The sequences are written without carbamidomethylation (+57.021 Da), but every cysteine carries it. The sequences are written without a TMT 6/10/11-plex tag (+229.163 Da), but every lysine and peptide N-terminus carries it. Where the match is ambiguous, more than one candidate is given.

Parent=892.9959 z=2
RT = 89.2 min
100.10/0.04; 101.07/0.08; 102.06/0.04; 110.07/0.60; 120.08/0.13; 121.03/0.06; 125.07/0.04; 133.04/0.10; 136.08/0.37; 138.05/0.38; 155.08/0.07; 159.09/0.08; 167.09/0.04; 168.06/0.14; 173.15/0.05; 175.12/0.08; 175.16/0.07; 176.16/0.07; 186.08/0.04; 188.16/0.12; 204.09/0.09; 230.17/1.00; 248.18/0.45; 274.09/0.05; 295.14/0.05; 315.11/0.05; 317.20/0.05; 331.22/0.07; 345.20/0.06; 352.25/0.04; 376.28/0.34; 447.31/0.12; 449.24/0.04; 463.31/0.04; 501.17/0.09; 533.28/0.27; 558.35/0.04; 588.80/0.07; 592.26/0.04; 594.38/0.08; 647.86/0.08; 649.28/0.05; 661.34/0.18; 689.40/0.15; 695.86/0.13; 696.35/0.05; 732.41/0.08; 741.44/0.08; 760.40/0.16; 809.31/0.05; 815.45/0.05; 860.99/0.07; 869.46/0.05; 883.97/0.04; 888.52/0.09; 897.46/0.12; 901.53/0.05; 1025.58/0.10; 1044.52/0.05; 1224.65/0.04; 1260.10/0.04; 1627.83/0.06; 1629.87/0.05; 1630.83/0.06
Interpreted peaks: 376.28: y1 | 447.31: y2 | 594.38: y3 | 741.44: y4 | 888.52: y5 | 1025.58: y6 | 331.22: b1 | 533.28: b3 | 661.34: b4 | 760.40: b5 | 897.46: b6 | 449.24: b6^2 | 1044.52: b7 | 696.35: b10-H2O^2 | 732.41: a5 | 883.97: p-H2O^2 | 101.07: imm. Q | 110.07: imm. H | 120.08: imm. F | 230.17: whole tag
Top hit: TSDQVHFFFAK, probability 99%
Molecular formula: C79[13C]8H127N17[15N]2O21; Precursor mass error: +6.1 ppm; Bond coverage: 9 of 10; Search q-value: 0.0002; Neutral mass: 1783.977 Da; Order taken from the database: S2-D3

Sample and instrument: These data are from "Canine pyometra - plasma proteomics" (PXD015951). Taxonomy: Canis lupus familiaris. Plasma proteome profiles of dogs with pyometra, a uterine inflammatory disease from secondary bacterial infection, were compared with clinically healthy dogs. Six healthy and six affected bitches were analysed with TMT sixplex labelling, with a pooled internal standard in each set. Lithium-heparin plasma; BCA, reduction (DTT), alkylation (IAA), acetone precipitation, trypsin digestion; TMT sixplex labelling with pooled internal standard at 126; nanoLC C18 50 cm, 120 min gradient; Q Exactive Plus DDA Top8 positive mode, HCD. Sample details: material: blood plasma. The protease here was trypsin. The instrument was Q Exactive Plus.